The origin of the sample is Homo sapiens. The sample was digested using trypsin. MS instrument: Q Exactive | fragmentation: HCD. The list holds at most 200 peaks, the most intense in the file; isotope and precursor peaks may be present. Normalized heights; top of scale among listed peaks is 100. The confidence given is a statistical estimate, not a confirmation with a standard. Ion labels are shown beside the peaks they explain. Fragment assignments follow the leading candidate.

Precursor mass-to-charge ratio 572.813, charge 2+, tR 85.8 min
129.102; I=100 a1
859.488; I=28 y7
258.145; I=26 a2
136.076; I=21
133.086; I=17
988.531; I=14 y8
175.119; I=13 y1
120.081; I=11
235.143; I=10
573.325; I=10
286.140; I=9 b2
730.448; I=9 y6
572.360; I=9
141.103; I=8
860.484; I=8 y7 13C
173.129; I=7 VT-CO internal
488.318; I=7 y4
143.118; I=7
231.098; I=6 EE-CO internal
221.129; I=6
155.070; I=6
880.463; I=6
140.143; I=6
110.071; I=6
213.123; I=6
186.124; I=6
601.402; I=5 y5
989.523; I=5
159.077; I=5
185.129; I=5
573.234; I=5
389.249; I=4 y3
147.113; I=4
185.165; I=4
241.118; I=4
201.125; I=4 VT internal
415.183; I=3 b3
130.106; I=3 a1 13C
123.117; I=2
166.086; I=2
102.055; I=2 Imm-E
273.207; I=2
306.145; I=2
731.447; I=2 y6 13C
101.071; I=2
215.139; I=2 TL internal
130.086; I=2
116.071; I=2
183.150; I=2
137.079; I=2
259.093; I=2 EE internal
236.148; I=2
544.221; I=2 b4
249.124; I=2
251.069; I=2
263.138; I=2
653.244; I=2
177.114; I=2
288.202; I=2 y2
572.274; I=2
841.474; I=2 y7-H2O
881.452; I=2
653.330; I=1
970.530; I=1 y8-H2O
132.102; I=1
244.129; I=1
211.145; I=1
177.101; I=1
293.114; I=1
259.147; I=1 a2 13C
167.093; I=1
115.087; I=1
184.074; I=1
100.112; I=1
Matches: {"(cam)-VEEEIVTLR": "85%", "anything else": "15%"}
PTMs: carbamidomethylation on the N-terminus
Bonds covered: 8 of 8